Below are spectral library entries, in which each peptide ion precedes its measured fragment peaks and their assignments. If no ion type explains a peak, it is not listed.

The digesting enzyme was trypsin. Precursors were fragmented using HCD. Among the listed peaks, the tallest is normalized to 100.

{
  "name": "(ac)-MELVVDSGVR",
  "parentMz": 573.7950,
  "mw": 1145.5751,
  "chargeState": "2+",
  "peaks": [[146.064,31,"a1"],[158.092,8,"y1-NH3"],[174.059,65,"b1"],[175.120,45,"y1"],[257.163,5,"y2-NH3"],[274.188,12,"y2"],[303.102,91,"b2"],[388.188,9,"a3"],[416.186,28,"b3"],[418.243,65,"y4"],[515.257,7,"b4"],[533.269,37,"y5"],[632.339,100,"y6"],[731.407,77,"y7"],[844.493,24,"y8"],[973.534,9,"y9"]]
}
Probability correct: 99%

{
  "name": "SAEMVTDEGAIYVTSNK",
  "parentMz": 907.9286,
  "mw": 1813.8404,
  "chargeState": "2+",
  "peaks": [[129.103,17,"y1-H2O"],[130.087,3,"y1-NH3"],[131.082,19,"a2"],[136.076,5,"immonium Y"],[147.114,8,"y1"],[159.077,49,"b2"],[201.088,6,"internal-AE"],[201.123,5,"internal-VT"],[203.122,8,"internal-MV-CO"],[217.083,2,"internal-TD"],[231.118,4,"internal-MV"],[233.097,4,"internal-EM-CO"],[244.130,3,"y2-NH3"],[258.109,3,"internal-EGA"],[260.125,4,"a3"],[261.092,15,"internal-EM"],[261.157,9,"y2"],[270.109,4,"b3-H2O"],[277.155,2,"internal-IY"],[288.120,100,"b3"],[332.128,3,"internal-AEM"],[348.189,16,"y3"],[391.166,6,"a4"],[401.149,6,"b4-H2O"],[405.216,2,"internal-GAIY"],[419.161,35,"b4"],[431.229,2,"y4-H2O"],[432.214,2,"y4-NH3"],[445.192,2,"internal-VTDE"],[449.237,45,"y4"],[490.232,5,"a5"],[500.221,5,"b5-H2O"],[518.229,9,"b5"],[548.307,23,"y5"],[619.273,3,"b6"],[694.341,2,"y6-NH3"],[711.370,36,"y6"],[824.457,15,"y7"],[895.497,6,"y8"],[952.513,26,"y9"],[1081.552,17,"y10"],[1196.585,19,"y11"],[1279.631,5,"y12-H2O"],[1280.615,4,"y12-NH3"],[1297.631,55,"y12"],[1378.690,3,"y13-H2O"],[1396.702,16,"y13"],[1527.734,4,"y14"]]
}
Probability correct: 99%

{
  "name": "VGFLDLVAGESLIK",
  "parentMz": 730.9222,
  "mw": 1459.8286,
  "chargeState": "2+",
  "peaks": [[120.081,100,"immonium F"],[129.103,31,"a2"],[130.087,9,"y1-NH3"],[147.114,16,"y1"],[157.097,8,"b2"],[260.199,6,"y2"],[304.167,13,"b3"],[532.283,6,"b5"],[646.387,10,"y6"],[717.419,16,"y7"],[816.488,16,"y8"],[929.575,6,"y9"],[1044.596,16,"y10"],[1157.691,5,"y11"]]
}
Probability correct: 99%

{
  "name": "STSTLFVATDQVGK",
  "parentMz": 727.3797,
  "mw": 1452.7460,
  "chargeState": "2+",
  "peaks": [[120.081,21,"immonium F"],[129.103,21,"y1-H2O"],[130.087,7,"y1-NH3"],[147.114,10,"y1"],[161.093,37,"a2"],[171.077,33,"b2-H2O"],[186.125,10,"y2-H2O"],[187.146,12,"internal-TL-CO"],[189.088,69,"b2"],[197.130,7,"internal-TL-H2O"],[204.135,40,"y2"],[215.140,9,"internal-TL"],[219.152,7,"internal-FV-CO"],[233.166,7,"internal-LF-CO"],[244.094,17,"internal-DQ"],[247.143,7,"internal-FV"],[258.111,21,"b3-H2O"],[261.163,12,"internal-LF"],[284.161,34,"internal-STL-H2O"],[302.173,12,"internal-STL"],[303.206,22,"y3"],[345.143,17,"internal-TDQ"],[359.158,57,"b4-H2O"],[362.207,5,"internal-TLF"],[377.169,10,"b4"],[414.237,17,"y4-NH3"],[416.182,14,"internal-ATDQ"],[431.261,16,"y4"],[449.242,9,"internal-STLF"],[462.256,12,"a5"],[472.241,22,"b5-H2O"],[490.253,8,"b5"],[546.292,22,"y5"],[647.339,44,"y6"],[700.367,11,"y7-H2O"],[718.375,96,"y7"],[817.444,82,"y8"],[946.506,9,"y9-H2O"],[964.514,100,"y9"],[1077.598,26,"y10"],[1178.637,12,"y11"],[1265.662,6,"y12"]]
}
Probability correct: 99%